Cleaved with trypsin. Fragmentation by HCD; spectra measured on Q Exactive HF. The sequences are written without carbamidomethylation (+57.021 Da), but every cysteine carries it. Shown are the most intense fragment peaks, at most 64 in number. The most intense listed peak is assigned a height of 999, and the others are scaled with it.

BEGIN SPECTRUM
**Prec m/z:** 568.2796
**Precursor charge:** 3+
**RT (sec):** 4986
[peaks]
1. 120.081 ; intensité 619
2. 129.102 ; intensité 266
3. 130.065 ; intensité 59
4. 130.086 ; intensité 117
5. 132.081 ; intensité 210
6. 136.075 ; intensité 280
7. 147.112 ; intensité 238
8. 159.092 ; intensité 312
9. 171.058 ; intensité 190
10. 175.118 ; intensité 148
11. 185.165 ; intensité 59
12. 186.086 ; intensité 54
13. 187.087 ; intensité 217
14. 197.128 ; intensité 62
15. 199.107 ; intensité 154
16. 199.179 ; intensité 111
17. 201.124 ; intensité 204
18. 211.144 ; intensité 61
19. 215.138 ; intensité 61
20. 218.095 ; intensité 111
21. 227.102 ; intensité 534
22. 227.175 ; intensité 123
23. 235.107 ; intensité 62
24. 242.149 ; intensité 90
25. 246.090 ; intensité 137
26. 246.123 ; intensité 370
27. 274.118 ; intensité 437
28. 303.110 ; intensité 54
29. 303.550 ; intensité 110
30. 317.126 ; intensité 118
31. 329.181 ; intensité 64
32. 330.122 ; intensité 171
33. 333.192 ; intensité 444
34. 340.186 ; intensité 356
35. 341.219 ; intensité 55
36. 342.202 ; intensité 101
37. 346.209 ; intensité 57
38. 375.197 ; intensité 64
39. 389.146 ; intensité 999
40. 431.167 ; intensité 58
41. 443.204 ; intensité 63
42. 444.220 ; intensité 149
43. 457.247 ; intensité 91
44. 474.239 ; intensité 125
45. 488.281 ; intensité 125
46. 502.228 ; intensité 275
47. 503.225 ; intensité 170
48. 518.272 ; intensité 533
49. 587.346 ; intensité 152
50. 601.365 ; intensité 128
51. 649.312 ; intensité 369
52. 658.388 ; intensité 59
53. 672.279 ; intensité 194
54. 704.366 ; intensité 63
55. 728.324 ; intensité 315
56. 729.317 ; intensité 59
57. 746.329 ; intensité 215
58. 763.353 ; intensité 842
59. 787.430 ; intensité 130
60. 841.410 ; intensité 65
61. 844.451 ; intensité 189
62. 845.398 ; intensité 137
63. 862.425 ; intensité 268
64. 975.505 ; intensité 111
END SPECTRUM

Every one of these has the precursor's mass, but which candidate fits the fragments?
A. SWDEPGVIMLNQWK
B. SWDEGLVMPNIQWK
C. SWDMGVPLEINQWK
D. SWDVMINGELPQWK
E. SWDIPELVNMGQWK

SWDIPELVNMGQWK, choice E. b and y ion matches: 4 for A, 4 for B, 4 for C, 4 for D and 12 for E.

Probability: 99%
Labelled peaks: 147.112 [y1]; 333.192 [y2]; 518.272 [y4]; 649.312 [y5]; 763.353 [y6]; 862.425 [y7]; 975.505 [y8]; 274.118 [b2]; 389.146 [b3]; 502.228 [b4]; 728.324 [b6]; 841.410 [b7]; 129.102 [y1-H2O]; 130.086 [y1-NH3]; 444.220 [y3-NH3]; 746.329 [y6-NH3]; 845.398 [y7-NH3]; 246.123 [a2]; 186.086 [int GQ]; 199.107 [int PE-CO]; 211.144 [int IP]; 218.095 [int NM-CO]; 227.102 [int PE]; 246.090 [int NM]; 303.110 [int NMG]; 317.126 [int MGQ]; 340.186 [int IPE]; 342.202 [int ELV]; 431.167 [int NMGQ]; 159.092 [imm(W)]